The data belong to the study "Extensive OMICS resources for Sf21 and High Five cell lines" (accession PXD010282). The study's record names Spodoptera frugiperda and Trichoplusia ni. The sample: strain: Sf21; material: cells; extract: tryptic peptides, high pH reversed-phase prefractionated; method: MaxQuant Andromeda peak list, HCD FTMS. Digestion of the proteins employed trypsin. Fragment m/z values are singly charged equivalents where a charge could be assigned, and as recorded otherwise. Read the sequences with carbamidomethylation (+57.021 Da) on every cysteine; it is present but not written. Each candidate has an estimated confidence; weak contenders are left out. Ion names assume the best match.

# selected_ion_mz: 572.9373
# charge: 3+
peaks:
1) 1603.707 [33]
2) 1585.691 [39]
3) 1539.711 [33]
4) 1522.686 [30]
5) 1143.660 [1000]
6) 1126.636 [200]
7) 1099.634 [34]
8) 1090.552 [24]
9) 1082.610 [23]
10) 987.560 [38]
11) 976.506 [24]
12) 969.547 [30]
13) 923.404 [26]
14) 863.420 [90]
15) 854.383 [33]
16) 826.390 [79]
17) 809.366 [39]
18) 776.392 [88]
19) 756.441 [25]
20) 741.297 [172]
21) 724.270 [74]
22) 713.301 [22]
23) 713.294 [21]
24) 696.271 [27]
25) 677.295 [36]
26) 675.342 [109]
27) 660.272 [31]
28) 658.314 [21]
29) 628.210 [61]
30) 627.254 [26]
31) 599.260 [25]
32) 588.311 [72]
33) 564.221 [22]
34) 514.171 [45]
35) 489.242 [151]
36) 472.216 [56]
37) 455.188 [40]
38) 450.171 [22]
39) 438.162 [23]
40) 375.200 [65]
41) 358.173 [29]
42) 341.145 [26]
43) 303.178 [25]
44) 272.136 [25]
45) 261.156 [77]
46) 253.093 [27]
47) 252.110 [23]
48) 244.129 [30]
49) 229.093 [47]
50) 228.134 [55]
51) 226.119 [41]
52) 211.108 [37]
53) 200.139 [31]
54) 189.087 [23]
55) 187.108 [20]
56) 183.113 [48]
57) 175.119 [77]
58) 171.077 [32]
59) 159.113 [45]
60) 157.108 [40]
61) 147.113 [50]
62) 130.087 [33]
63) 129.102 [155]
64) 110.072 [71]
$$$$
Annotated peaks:
| m/z | ion |
|---|---|
| 147.113 | y1 +K |
| 261.156 | y2 +N |
| 375.200 | y3 +N |
| 489.242 | y4 +N |
| 588.311 | y5 +V |
| 675.342 | y6 +S |
| 776.392 | y7 +T |
| 863.420 | y8 +S |
| 976.506 | y9 +L |
| 1090.552 | y10 +N |
| 1603.707 | y14 |
| 228.134 | b2 +IN |
| 627.254 | b5 +M[+15.9949]DH |
| 741.297 | b6 +N |
| 854.383 | b7 +L |
| 129.102 | y1-H2O |
| 130.087 | y1-NH3 |
| 244.129 | y2-NH3 |
| 358.173 | y3-NH3 |
| 472.216 | y4-NH3 |
| 658.314 | y6-NH3 |
| 1539.711 | y14-CH4SO |
| 1585.691 | y14-H2O |
| 211.108 | b2-NH3 |
| 724.270 | b6-NH3 |
| 923.404 | b8-H2O |
| 200.139 | a2 |
| 599.260 | a5 |
| 713.301 | a6 |
| 826.390 | a7 |
| 514.171 | internal-NM[+15.9949]DH |
| 110.072 | imm(H) |
Rank 1: INM[+15.9949]DHNLSTSVNNNK (99%)
Modified residues: oxidation on M3 | Chemical formula: C68H113N23O27S | Theoretical neutral mass: 1715.7897 Da | Precursor error: +0.2 ppm | Matched intensity: 46% | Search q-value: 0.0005 | Precursor neutral mass: 1715.790 Da | Order taken from the database: M3-H5